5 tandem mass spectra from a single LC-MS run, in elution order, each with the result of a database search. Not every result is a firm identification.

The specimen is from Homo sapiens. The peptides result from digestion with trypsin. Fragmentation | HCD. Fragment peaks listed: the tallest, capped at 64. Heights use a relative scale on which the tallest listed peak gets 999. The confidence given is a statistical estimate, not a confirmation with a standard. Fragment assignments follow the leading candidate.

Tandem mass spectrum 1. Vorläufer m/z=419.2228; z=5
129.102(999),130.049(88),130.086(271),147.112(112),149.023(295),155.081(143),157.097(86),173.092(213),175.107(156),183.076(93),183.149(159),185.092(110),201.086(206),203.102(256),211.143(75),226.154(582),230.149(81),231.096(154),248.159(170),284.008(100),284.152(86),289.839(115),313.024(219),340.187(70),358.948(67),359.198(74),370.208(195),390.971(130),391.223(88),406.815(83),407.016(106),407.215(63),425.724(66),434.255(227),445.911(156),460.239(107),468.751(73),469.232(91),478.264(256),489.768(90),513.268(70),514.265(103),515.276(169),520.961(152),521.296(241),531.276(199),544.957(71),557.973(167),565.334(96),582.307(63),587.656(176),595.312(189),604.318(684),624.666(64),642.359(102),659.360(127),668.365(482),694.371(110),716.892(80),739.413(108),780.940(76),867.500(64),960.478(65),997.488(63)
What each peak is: {"y1+": 147.11, "y5+": 642.36, "y7+": 867.50, "y7++": 434.26, "y7+++": 289.84, "y11++": 668.37, "y11+++": 445.91, "y13++": 780.94, "y13+++": 520.96, "y15+++": 587.66, "b2+": 203.10, "y1-H2O+": 129.10, "y1-NH3+": 130.09, "y8-H2O++": 489.77, "y11-H2O++": 659.36, "b2-H2O+": 185.09, "a2+": 175.11, "PLE internal": 340.19, "PKPLE internal": 565.33, "PKPLEE internal": 694.37, "y13+++ isotope": 521.30}
Best hit: TTEAEPKPLEEPKHETKK
Assignment confidence: highly likely
Not ruled out: none in contention
Mods: none
Calculated monoisotopic mass: 2091.0848 Da
Precursor neutral mass: 2091.078 Da

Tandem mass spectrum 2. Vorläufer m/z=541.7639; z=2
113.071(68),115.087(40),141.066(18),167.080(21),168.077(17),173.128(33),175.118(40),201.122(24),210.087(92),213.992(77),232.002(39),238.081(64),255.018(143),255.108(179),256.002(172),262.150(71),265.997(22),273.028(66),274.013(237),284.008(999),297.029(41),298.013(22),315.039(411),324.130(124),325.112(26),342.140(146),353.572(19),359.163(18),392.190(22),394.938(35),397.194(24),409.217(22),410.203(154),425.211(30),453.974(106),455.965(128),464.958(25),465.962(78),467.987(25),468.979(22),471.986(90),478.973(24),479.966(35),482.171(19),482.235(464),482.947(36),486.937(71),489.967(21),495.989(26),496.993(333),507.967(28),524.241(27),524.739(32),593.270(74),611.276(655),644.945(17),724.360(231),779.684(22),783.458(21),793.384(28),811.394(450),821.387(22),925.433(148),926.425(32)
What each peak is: {"y1+": 175.12, "y2+": 262.15, "y3+": 425.21, "y4+": 482.24, "y5+": 611.28, "y6+": 724.36, "y7+": 811.39, "y8+": 925.43, "b3+": 359.16, "y5-H2O+": 593.27, "y7-H2O+": 793.38, "y7-H2O++": 397.19, "b2-NH3+": 255.11, "b3-NH3+": 342.14}
Best hit: R(+0.98)NSLEGYSR
Assignment confidence: highly likely
Not ruled out: none in contention
Mods: citrullination on R1
Calculated monoisotopic mass: 1081.5152 Da
Precursor neutral mass: 1081.513 Da

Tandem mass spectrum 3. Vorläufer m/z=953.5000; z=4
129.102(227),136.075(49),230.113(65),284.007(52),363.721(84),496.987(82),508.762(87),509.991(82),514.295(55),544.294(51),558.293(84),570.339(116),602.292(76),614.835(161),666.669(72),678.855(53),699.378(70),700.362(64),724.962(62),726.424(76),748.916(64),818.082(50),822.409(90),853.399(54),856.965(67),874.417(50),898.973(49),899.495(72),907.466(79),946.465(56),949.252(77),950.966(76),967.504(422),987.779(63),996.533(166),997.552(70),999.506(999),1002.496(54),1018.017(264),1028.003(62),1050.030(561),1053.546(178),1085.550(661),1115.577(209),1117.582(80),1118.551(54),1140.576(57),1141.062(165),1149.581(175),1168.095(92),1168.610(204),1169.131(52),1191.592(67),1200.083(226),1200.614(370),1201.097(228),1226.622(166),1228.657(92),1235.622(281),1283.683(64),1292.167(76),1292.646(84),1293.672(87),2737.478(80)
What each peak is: {"y6+": 726.42, "y6++": 363.72, "y12++": 678.86, "y15++": 822.41, "y17++": 907.47, "y18++": 950.97, "y19++": 999.51, "y19+++": 666.67, "y20++": 1050.03, "y20+++": 700.36, "y21++": 1085.55, "y22++": 1149.58, "y23++": 1200.08, "y24++": 1235.62, "y25++": 1292.17, "b5+": 514.30, "b10++": 508.76, "b11+": 1115.58, "b11++": 558.29, "b12+": 1228.66, "b12++": 614.84, "b17++": 856.97, "y19-CH4SO++": 967.50, "y21-CH4SO++": 1053.55, "y22-CH4SO++": 1117.58, "y22-H2O++": 1140.58, "y22-NH3++": 1141.06, "y23-CH4SO++": 1168.10, "y23-NH3++": 1191.59, "y24-H2O++": 1226.62, "b15-NH3++": 748.92, "b18-NH3++": 898.97, "p-NH3++++": 949.25, "TQ internal": 230.11, "PNGYAV internal": 602.29, "immonium Y": 136.08}
Best hit: IKQGSPNGYAVLLATQATPSGLGTEGM(+15.99)PTVEPGLQRR
Assignment confidence: highly likely
Not ruled out: none in contention
Mods: oxidation on M27
Calculated monoisotopic mass: 3809.9734 Da
Precursor neutral mass: 3809.971 Da

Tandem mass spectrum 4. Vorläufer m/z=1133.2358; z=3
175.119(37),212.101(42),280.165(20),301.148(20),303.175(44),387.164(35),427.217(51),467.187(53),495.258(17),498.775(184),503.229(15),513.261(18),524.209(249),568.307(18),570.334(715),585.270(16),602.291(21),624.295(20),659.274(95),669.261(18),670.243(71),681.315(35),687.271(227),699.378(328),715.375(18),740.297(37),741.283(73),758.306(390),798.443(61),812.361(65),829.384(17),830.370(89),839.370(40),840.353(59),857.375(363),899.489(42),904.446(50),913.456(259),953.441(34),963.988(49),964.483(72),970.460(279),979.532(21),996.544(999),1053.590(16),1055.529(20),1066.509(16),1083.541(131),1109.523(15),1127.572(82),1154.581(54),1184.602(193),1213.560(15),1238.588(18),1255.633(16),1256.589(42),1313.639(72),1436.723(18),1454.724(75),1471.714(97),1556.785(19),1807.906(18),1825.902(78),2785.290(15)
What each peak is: {"y1+": 175.12, "y2+": 303.18, "y5+": 570.33, "y6+": 699.38, "y7+": 798.44, "y8+": 899.49, "y9+": 996.54, "y9++": 498.78, "y10+": 1127.57, "y11+": 1184.60, "y12+": 1313.64, "y14+": 1471.71, "y18+": 1825.90, "y18++": 913.46, "y19++": 963.99, "y18-H2O+": 1807.91, "y18-H2O++": 904.45, "b5-NH3+": 467.19, "b6-NH3+": 524.21, "b7-NH3+": 687.27, "b8-NH3+": 758.31, "b9-NH3+": 857.38, "b10-NH3+": 970.46, "b11-NH3+": 1083.54, "b12-NH3+": 1154.58, "b13-NH3+": 1255.63, "b15-NH3+": 1454.72, "PN internal": 212.10, "ATQ internal": 301.15, "PTVE internal": 427.22, "PSGLGT internal": 513.26, "PNGYAV internal": 602.29, "y19++ isotope": 964.48}
Best hit: QGSPNGYAVLLATQATPSGLGTEGMPTVEPGLQR
Assignment confidence: highly likely
Not ruled out: none in contention
Mods: none
Calculated monoisotopic mass: 3396.6984 Da
Precursor neutral mass: 3396.686 Da

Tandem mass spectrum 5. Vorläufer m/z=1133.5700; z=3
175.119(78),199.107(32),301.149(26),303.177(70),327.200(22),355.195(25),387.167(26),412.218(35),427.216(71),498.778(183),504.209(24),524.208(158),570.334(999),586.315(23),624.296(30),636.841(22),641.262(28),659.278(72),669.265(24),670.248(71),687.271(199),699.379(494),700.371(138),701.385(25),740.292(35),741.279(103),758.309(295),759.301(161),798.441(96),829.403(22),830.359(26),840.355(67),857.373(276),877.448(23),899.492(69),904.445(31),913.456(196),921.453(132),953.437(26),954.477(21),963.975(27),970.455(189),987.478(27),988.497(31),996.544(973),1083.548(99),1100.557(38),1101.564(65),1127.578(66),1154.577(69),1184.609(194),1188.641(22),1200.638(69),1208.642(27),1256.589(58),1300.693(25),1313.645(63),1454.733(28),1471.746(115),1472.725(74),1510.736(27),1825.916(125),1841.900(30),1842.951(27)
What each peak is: {"y1+": 175.12, "y2+": 303.18, "y5+": 570.33, "y6+": 699.38, "y7+": 798.44, "y8+": 899.49, "y9+": 996.54, "y9++": 498.78, "y10+": 1127.58, "y11+": 1184.61, "y12+": 1313.65, "y18+": 1825.92, "y18++": 913.46, "y19++": 963.98, "b10+": 987.48, "b11+": 1100.56, "b15+": 1471.75, "y18-H2O++": 904.45, "b6-NH3+": 524.21, "b7-NH3+": 687.27, "b8-NH3+": 758.31, "b9-NH3+": 857.37, "b10-NH3+": 970.46, "b11-NH3+": 1083.55, "b12-NH3+": 1154.58, "b15-NH3+": 1454.73, "TP internal": 199.11, "ATQ internal": 301.15, "PSGL internal": 355.20, "GMPT internal": 387.17, "PSGLG internal": 412.22, "PTVE internal": 427.22, "b11+ isotope": 1101.56}
Best hit: QGSPNGYAVLLATQATPSGLGTEGMPTVEPGLQR with an M+1 precursor
Assignment confidence: more likely than not
Not ruled out: Q(+0.98)GSPNGYAVLLATQATPSGLGTEGMPTVEPGLQR, less likely; QGSPN(+0.98)GYAVLLATQATPSGLGTEGMPTVEPGLQR, less likely
Precursor neutral mass: 3397.688 Da (M+1 peak)